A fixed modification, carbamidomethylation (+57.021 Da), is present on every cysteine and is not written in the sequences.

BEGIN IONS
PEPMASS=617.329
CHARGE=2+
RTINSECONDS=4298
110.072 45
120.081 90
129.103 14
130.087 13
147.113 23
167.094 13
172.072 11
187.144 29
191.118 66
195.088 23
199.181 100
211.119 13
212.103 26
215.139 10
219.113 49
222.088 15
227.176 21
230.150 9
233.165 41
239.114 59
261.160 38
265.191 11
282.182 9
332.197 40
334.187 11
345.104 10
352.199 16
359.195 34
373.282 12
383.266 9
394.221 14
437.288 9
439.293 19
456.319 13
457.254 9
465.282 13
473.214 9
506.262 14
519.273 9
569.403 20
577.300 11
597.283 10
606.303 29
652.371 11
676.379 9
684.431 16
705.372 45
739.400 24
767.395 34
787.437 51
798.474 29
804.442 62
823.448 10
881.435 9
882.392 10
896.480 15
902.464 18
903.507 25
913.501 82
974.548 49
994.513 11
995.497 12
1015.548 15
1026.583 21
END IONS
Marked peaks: 120.081 (imm F); 129.103 (y1-H2O+); 130.087 (y1-NH3+); 147.113 (y1+); 191.118 (a2+); 219.113 (b2+); 282.182 (PLA internal); 332.197 (b3+); 359.195 (y3+); 394.221 (y7++); 506.262 (y4+); 577.300 (y5+); 787.437 (y7+); 902.464 (y8+); 1015.548 (y9+)
Possible identities:
1. AFLDPLAFPDK - 99%
Chemical formula: C60H88N12O16
Calculated mass: 1232.6441 Da
Cleavages seen: 7 of 10
Residues the ladder does not order: A1-F2, P5-L6, P9-D10
Probably mixed in: FLAVVVSALCR, charge 2, m/z 617.85; its peaks: 261.160 (b2+); 519.273 (y4+); 606.303 (y5+); 705.372 (y6+); 804.442 (y7+); 903.507 (y8+); 974.548 (y9+)

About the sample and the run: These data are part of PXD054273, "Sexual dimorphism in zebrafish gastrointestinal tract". In terms of species, the sample is from Danio rerio. Recorded for this sample: material: gastrointestinal tract. Protease for the digest: trypsin. Instrument: Q Exactive HF; fragmentation: HCD.